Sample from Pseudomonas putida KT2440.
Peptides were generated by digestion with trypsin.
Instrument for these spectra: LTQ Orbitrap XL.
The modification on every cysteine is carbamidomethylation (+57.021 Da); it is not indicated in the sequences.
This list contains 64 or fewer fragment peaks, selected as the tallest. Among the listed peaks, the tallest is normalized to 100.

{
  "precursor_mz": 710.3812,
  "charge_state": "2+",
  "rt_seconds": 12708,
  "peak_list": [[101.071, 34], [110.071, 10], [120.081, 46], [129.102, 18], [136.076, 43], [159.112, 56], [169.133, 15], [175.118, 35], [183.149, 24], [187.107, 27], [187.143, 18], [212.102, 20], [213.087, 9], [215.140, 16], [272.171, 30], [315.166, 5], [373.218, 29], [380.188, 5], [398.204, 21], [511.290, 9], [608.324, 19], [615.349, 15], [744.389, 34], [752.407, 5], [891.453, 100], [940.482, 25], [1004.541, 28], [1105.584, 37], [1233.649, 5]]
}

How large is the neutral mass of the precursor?
1418.748 Da [(m/z − 1.00728) × 2].

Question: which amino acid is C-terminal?
Arginine [R].

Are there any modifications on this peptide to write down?
No, none.

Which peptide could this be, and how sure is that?
SVQTLFEELTPR
Estimated confidence: very likely

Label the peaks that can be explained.
175.118 (y(1)); 272.171 (y(2)); 373.218 (y(3)); 615.349 (y(5)); 744.389 (y(6)); 891.453 (y(7)); 1004.541 (y(8)); 1105.584 (y(9)); 1233.649 (y(10)); 187.107 (b(2)); 315.166 (b(3)); 608.324 (y(10)-H2O++); 398.204 (b(4)-H2O); 511.290 (b(5)-H2O); 159.112 (a(2)); 187.143 (internal TL-CO); 215.140 (internal TL); 101.071 (immonium Q); 120.081 (immonium F)

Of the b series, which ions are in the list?
b2 and b3.

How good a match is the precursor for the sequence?
The calculated m/z is 710.3775, so the error is +5.1 ppm.

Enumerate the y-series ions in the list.
y1, y2, y3, y5, y6, y7, y8, y9 and y10.